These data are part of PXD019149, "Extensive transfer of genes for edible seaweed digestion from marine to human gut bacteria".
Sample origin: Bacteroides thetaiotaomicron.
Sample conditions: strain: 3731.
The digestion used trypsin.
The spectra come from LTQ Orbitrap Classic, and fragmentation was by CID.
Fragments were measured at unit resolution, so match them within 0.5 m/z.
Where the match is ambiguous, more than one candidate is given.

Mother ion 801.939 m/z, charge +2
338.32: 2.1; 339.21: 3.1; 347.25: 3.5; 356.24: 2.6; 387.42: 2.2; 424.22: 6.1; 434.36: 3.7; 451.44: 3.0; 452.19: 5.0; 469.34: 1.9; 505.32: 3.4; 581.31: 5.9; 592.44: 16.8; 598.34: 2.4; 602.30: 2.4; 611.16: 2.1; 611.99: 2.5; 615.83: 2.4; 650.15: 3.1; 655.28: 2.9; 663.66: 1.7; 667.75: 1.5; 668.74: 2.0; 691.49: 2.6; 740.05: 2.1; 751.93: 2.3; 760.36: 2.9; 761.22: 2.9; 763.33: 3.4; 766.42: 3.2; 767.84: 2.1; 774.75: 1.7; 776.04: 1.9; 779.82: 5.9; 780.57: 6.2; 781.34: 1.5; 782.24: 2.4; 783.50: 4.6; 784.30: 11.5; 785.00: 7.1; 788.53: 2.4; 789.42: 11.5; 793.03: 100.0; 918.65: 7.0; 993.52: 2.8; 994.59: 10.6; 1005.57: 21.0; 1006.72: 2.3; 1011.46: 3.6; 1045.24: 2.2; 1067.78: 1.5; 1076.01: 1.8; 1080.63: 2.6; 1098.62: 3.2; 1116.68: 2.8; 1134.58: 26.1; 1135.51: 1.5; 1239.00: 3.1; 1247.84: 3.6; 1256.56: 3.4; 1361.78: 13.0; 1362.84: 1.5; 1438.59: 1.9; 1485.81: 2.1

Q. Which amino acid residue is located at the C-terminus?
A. Lysine [K].

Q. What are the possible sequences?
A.
- QINIESLNVSASSIK - 0.99

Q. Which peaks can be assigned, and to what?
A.
338.32 b3-H2O
339.21 b3-NH3
347.25 y3
356.24 b3
434.36 y4
452.19 b4-NH3
469.34 b4
505.32 y5
581.31 b5-NH3
592.44 y6
598.34 b5
691.49 y7
780.57 b7-H2O
788.53 y8-NH3
793.03 prec-H2O++
918.65 y9
993.52 b9-H2O
994.59 b9-NH3
1005.57 y10
1006.72 y10 M+1
1011.46 b9
1080.63 b10-H2O
1098.62 b10
1116.68 y11-H2O
1134.58 y11
1135.51 y11 M+1
1247.84 y12
1256.56 b12
1361.78 y13
1362.84 y13 M+1

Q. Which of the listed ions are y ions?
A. y3, y4, y5, y6, y7, y9, y10, y11, y12 and y13.

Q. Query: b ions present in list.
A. b3, b4, b5, b9, b10 and b12.

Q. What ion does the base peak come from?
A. The annotation at m/z 793.03 is prec-H2O++, which stands for the whole peptide after loss of water.

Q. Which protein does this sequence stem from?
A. Acetolactate synthase small subunit (ilvN, A0A0P0FLU4), residues 31 to 45.